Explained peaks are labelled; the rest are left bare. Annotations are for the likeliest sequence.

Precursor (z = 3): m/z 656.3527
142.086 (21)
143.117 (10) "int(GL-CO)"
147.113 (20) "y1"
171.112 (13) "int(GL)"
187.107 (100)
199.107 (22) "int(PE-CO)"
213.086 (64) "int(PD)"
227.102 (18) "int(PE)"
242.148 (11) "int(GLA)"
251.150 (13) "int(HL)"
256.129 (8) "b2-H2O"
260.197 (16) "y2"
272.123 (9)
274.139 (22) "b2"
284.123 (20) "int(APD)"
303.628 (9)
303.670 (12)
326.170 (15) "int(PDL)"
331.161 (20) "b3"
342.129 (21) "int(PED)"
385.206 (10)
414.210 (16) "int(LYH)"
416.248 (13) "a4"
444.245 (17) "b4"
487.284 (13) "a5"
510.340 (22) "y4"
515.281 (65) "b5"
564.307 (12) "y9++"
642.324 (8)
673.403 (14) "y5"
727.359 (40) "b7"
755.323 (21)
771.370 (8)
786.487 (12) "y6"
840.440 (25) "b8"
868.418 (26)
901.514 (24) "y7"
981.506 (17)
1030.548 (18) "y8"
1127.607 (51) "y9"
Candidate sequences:
1. SK[Carboxymethyl]GLAPDLPEDLYHLIK [0.75]
2. something else [0.25]

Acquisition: Organisms in this study: Caenorhabditis elegans and Homo sapiens. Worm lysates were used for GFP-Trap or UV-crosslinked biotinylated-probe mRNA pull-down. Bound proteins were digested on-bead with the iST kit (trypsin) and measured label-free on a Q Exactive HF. Proteins were subjected to digestion with trypsin. The instrument in this experiment was Q Exactive HF; ions were fragmented by HCD.